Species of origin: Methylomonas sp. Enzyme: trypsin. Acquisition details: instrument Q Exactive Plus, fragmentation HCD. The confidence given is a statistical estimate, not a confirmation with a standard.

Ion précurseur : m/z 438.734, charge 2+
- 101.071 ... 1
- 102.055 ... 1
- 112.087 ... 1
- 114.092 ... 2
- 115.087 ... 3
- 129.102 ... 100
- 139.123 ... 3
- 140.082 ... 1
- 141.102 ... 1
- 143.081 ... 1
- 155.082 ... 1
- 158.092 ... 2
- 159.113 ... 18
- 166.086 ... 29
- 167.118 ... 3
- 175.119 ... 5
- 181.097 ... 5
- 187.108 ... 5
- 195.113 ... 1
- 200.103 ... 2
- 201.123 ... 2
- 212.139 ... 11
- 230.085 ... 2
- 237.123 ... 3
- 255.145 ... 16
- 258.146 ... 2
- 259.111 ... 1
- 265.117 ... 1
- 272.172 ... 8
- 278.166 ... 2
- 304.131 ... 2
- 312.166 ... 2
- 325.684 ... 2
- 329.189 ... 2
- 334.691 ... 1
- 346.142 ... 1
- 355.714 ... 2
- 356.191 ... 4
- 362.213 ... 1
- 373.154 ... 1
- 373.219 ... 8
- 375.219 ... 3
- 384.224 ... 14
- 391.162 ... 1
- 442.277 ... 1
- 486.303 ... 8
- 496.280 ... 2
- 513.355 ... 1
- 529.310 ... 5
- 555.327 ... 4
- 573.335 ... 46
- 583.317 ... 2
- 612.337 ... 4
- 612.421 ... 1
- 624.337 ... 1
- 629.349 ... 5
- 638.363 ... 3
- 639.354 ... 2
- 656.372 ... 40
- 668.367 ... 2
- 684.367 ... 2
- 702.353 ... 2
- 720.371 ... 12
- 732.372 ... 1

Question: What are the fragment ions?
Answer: y1 = 175.119, y2 = 272.172, y3 = 373.219, y4 = 486.303, y5 = 573.335, y6 = 720.371, b2 = 304.131, b3 = 391.162, b6 = 702.353, y1-17 = 158.092, y2-17 = 255.145, y3-17 = 356.191, y5-18 = 555.327, y5-18(2+) = 278.166, y6-64 = 656.372, b3-18 = 373.154, a1 = 129.102, SI internal = 201.123, imm R-17 = 112.087

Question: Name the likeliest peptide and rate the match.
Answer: [Carbamidomethyl]-VM[Oxidation]SITPR
Probability: 90%

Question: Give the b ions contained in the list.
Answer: b2, b3 and b6.

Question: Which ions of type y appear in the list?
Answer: y1, y2, y3, y4, y5 and y6.

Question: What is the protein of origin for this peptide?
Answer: Methane monooxygenase/ammonia monooxygenase subunit C (A1332_21275, A0A177LWP9, Methylomonas methanica), residues 91 to 97; the same sequence is also encoded elsewhere (other genes: 4).